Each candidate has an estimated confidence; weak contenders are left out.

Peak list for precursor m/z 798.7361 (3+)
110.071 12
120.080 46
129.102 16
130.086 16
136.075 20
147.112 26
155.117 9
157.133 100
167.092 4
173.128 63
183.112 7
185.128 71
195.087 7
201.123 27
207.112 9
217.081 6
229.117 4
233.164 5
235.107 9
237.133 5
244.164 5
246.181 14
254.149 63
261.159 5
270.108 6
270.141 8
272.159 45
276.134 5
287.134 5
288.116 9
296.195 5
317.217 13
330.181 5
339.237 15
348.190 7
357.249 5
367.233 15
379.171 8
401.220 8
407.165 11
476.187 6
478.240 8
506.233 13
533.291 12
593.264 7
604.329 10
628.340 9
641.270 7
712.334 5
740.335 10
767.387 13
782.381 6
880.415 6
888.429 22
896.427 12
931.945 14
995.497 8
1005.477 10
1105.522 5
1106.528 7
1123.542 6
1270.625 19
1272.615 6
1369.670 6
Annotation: 147.112 (y1); 246.181 (y2); 317.217 (y3); 533.291 (y5); 604.329 (y6); 767.387 (y7); 896.427 (y8); 995.497 (y9); 1123.542 (y10); 1270.625 (y11); 782.381 (y14^2); 931.945 (y17^2); 1005.477 (y18^2); 1105.522 (y20^2); 185.128 (b2); 272.159 (b3); 888.429 (b9); 129.102 (y1-18); 130.086 (y1-17); 1106.528 (y10-17); 254.149 (b3-18); 367.233 (b4-18); 157.133 (a2); 244.164 (a3); 167.092 (int GH-28); 173.128 (int LS-28); 183.112 (int LS-18); 195.087 (int GH); 201.123 (int LS); 207.112 (int FS-28); 217.081 (int SE); 229.117 (int VE); 233.164 (int IF-28); 235.107 (int FS); 237.133 (int HV); 261.159 (int IF); 270.108 (int PDG); 276.134 (int FQ); 288.116 (int ASE); 330.181 (int SIF-18); 348.190 (int SIF); 407.165 (int PDGH); 506.233 (int PDGHV); 110.071 (imm. H); 120.080 (imm. F); 136.075 (imm. Y)
Leading candidate: ALSIFSPDGHVFQVEYASEAVK
Match confidence: 0.99
Also possible: none found
Modified residues: none | Elemental formula: C110H164N26O34 | Intensity explained: 86% | Cleavages seen: 16 of 21 | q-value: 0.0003 | Protein match: Proteasome core particle subunit alpha 4 (DASC09_019800, A0AAV5QJV1) | Location: 7-28 | Residues whose order the peaks leave open: A1-L2, S6-D8, H10-V11, S18-E19

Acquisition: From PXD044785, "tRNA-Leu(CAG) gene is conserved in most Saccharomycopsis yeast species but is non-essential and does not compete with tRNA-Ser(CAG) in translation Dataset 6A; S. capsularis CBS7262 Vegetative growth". Organism: Saccharomycopsis capsularis. Conditions of this sample: strain: CBS7262; material: cells; time: vegetative growth, 3 days; medium: YPD agar. The sample was digested using trypsin. Which instrument and fragmentation? Q Exactive and HCD.